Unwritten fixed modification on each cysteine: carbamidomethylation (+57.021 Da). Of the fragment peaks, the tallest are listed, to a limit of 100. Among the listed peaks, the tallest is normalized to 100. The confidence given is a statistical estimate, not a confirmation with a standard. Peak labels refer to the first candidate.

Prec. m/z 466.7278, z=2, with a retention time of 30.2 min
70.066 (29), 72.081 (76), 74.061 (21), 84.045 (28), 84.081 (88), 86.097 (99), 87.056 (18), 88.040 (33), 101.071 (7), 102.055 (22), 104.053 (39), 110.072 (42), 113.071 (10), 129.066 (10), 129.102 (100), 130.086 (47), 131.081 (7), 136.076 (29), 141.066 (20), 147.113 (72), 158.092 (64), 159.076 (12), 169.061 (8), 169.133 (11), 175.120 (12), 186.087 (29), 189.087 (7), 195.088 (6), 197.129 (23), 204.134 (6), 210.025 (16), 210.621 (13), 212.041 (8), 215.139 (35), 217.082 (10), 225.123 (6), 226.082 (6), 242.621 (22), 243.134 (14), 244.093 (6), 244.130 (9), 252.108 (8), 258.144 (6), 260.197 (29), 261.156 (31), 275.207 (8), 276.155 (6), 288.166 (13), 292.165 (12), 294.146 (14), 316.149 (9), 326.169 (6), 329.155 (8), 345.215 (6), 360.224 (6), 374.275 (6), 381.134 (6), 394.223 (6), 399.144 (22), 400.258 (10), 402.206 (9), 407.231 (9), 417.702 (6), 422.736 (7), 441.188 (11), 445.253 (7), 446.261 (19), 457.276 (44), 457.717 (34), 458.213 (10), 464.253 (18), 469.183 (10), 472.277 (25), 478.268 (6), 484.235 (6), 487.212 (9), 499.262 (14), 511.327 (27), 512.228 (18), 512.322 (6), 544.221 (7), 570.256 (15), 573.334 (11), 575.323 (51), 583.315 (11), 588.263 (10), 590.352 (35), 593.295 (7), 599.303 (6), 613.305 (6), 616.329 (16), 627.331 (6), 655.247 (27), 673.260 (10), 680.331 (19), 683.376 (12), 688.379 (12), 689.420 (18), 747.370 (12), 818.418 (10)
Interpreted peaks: 147.113 = y1 +K | 294.146 = y2 +M(ox) | 407.231 = y3 +L | 478.268 = y4 +A | 575.323 = y5 +P | 288.166 = y5++ | 747.370 = y7 +GD | 818.418 = y8 +A | 186.087 = b2 +NA | 129.102 = y1-H2O | 130.086 = y1-NH3 | 511.327 = y5-CH4SO | 683.376 = y7-CH4SO | 169.061 = b2-NH3 | 226.082 = b3-NH3 | 87.056 = a1 | 158.092 = a2 | 457.717 = parent-H2O++ | 458.213 = parent-NH3++ | 244.093 = AGD internal | 70.066 = immonium P | 84.081 = immonium K-NH3 | 86.097 = immonium L/I | 88.040 = immonium D | 104.053 = immonium M
Plausible peptides:
1. NAGDPALM(ox)K - 99%
Modifications: oxidation on M8
Chemical formula: C38H65N11O14S
Bonds covered: 7 of 8
From protein: Putative RagA protein (PBR_0001, D8DXH1)
Organism: Segatella baroniae
Neutral mass: 931.441 Da
Order not fixed by the main ion series: G3-D4

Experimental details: Taxonomy: Segatella baroniae B14. Prevotella bryantii B14 was grown anaerobically with or without monensin (ethanol vehicle control) and sampled over 72 h for label-free proteomics. The design compares monensin-treated and control cultures across time points, with triplicate cultures. Sample conditions: strain: B14; material: cells; medium: M2-B. The proteins were cleaved with trypsin. MS instrument: Q Exactive HF | fragmentation: HCD.